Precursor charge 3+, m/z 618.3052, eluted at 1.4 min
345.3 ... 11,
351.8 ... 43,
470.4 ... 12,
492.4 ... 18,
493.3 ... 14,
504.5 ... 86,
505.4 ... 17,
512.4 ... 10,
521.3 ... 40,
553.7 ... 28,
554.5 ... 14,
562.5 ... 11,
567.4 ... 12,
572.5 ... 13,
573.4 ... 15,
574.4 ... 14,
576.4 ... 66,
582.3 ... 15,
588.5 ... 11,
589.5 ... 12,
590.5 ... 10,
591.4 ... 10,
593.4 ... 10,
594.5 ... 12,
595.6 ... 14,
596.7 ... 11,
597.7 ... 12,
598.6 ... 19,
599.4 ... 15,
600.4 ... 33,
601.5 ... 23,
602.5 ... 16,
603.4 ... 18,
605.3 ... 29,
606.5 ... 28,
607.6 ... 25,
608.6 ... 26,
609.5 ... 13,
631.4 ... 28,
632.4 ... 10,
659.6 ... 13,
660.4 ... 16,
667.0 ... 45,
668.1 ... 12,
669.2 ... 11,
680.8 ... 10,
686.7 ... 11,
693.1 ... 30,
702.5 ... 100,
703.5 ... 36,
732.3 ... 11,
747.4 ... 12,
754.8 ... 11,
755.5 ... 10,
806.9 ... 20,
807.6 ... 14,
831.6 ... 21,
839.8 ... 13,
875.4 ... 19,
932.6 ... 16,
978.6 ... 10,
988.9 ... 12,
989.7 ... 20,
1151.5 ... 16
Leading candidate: LEDYPEQFEPLFGLR (0.99)
Modified residues: none
Chemical formula: C87H125N19O26
Share of listed intensity explained: 38%
Bonds covered: 8 of 14
Marked peaks:
345.3 → y3
351.8 → y6^2
492.4 → y4
521.3 → b4
567.4 → b9-H2O^2
576.4 → b9^2
600.4 → b5-H2O
605.3 → y5
667.0 → y11^2
702.5 → y6
703.5 → y6 M+1
747.4 → b6
831.6 → y7
875.4 → b7
978.6 → y8

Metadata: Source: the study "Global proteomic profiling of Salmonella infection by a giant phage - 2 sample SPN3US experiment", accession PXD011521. Cells pelleted and boiled in SDS buffer; SDS-PAGE with six gel slices per lane; TCEP reduction, iodoacetamide alkylation, trypsin digestion; label-free HPLC-ESI-MS/MS on an LTQ Orbitrap Velos Pro. The protein sample was treated with trypsin for digestion. Acquisition was done on LTQ Orbitrap Velos. Fragment tolerance: 0.5 m/z.